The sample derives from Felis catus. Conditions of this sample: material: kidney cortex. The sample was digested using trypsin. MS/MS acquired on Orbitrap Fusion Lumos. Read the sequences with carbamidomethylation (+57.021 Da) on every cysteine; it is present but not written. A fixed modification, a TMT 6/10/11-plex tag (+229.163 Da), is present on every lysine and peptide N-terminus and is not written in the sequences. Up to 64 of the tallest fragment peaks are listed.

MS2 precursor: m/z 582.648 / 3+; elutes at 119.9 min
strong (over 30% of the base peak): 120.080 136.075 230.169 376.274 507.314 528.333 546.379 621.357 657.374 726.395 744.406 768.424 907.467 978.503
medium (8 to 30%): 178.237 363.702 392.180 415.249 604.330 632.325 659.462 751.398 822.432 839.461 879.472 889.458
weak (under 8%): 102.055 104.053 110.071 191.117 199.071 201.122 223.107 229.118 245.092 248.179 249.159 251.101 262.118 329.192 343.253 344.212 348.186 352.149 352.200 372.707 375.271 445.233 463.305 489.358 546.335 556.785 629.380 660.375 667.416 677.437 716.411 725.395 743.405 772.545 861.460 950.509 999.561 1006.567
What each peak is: y1 +K (376.274), y2 +M (507.314), y3 +N (621.357), y4 +F (768.424), y5 +A (839.461), b1 +N (344.212), b2 +A (415.249), b3 +L (528.333), b4 +E (657.374), b5 +S (744.406), b6 +Y (907.467), b7 +A (978.503), y3-NH3 (604.330), y4-NH3 (751.398), y5-NH3 (822.432), b5-H2O (726.395), b6-H2O (889.458), a4 (629.380), a5 (716.411), a6 (879.472), a7 (950.509), int. SY-CO (223.107), int. SY (251.101), int. FN (262.118), Imm-E (102.055), Imm-M (104.053), Imm-F (120.080), Imm-Y (136.075), tag ion (230.169)
Peptide call: NALESYAFNMK 99%
Modified residues: only the fixed ones
Elemental formula: C73[13C]8H126N16[15N]2O22S
Explained intensity: 79%
Bond coverage: 10 of 10
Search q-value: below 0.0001
Measured neutral mass: 1744.922 Da